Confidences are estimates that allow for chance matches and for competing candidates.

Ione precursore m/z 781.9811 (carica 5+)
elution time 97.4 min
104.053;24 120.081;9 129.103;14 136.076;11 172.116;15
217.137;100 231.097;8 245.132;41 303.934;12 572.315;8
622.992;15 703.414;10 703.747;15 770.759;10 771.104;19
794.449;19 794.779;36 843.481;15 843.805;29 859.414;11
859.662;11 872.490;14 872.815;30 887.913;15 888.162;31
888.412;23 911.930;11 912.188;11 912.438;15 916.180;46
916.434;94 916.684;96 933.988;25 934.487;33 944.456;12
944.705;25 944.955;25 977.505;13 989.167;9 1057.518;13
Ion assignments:
- 104.053: immonium M
- 120.081: immonium F
- 217.137: a2
- 245.132: b2
- 622.992: y18^3
- 888.412: b16-NH3^2
- 933.988: y18^2
- 934.487: y18^2 isotope
- 977.505: y19^2
- 989.167: y28^3
- 1057.518: y20^2
Proposed peptide: MLLDSEDHPGQLKDNVC[Carbamidomethyl]SPGGATIHALHFLESGGFR (0.60); or none of these (0.40)
Measured neutral mass: 3904.869 Da

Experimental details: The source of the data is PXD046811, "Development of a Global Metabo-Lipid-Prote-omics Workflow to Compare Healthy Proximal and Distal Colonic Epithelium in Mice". Organism: Mus musculus. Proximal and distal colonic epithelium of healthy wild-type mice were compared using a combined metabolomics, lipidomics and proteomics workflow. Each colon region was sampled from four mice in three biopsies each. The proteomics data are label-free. Experimental condition: genotype: wild type; health: healthy. The proteins had been digested by trypsin. MS2 spectra: HCD, acquired on Q Exactive HF-X.